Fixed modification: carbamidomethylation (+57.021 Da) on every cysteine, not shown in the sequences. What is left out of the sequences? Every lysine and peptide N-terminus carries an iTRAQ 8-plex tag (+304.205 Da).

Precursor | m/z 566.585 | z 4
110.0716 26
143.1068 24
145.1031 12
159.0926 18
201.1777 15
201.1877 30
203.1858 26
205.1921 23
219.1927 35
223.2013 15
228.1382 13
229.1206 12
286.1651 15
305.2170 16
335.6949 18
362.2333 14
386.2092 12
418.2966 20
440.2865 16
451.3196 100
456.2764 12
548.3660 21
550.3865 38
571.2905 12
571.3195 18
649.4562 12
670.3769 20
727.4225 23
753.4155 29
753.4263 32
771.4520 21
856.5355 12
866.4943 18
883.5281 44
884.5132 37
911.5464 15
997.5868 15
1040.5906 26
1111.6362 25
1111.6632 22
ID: HEVTILGGLNEFVVK 99%
Elemental formula: C90[13C]14H171N25[15N]2O28
Calculated mass: 2262.3197 Da
Intensity explained: 44%
Cleavages seen: 9 of 14
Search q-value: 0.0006
Protein: UBC core domain-containing protein (UBE2H, A0ABI7WLC7)
Residues: 23-37
Organism: Felis catus
Residues whose order the peaks leave open: T4-I5, L9-F12
Peak labels: immonium H (110.0716), int(EV) (229.1206), b2²⁺ (286.1651), b3²⁺ (335.6949), y1 (451.3196), y2 (550.3865), b2 (571.3195), y3 (649.4562), b3 (670.3769), b4-H2O (753.4155), b5-H2O (866.4943), b5 (884.5132), y14²⁺ (911.5464), b6 (997.5868), b8 (1111.6362)

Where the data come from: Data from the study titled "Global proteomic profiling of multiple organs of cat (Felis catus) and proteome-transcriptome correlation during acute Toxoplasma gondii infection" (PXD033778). The sample was prepared from Felis catus. Experimental condition: time: 7 days post-infection. Digestion was done with trypsin. Measured on TripleTOF 5600.